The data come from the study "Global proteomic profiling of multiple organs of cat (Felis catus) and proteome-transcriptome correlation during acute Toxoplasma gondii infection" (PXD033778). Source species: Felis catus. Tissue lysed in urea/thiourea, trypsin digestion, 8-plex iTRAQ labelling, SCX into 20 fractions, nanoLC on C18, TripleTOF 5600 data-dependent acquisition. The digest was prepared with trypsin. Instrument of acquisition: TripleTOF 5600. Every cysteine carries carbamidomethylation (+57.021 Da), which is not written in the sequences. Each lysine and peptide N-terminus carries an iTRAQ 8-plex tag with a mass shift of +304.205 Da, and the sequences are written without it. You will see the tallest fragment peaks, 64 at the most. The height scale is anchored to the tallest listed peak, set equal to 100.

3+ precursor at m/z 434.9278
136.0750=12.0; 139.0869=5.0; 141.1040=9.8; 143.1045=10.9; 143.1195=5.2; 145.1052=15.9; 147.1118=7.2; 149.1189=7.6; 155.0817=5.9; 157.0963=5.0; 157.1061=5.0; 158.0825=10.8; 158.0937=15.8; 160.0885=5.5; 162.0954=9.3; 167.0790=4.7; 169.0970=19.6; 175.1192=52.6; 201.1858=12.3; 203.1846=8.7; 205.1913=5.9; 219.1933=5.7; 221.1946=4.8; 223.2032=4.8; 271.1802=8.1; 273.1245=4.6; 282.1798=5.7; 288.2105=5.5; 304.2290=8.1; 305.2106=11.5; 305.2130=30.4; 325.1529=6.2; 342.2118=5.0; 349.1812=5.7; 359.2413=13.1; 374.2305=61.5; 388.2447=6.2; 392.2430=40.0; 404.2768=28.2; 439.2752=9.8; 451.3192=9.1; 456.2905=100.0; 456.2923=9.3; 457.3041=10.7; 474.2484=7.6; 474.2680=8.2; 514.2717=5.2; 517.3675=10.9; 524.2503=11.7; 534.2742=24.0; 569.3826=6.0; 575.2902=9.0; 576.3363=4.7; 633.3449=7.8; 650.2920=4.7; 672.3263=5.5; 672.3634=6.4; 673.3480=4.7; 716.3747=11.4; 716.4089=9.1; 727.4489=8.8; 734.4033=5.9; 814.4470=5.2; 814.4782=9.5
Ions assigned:
175.1192	y1
359.2413	y3
456.2923	y4
569.3826	y5
727.4489	y7
814.4782	y8
392.2430	b1
576.3363	b3
633.3449	b4
734.4033	b5
158.0937	y1-NH3
271.1802	y2-NH3
342.2118	y3-NH3
716.3747	b5-H2O
282.1798	internal LPA
305.2130	cleaved tag
Best hit: SPSGTLPALR
Confidence in the match: 99%
Not ruled out: none found
Chemical formula: C50[13C]7H99N16[15N]O17; Calculated monoisotopic mass: 1301.7610 Da; Mass error: +0.4 ppm; Bond coverage: 8 of 9; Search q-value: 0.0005; Order not fixed by the main ion series: A8-L9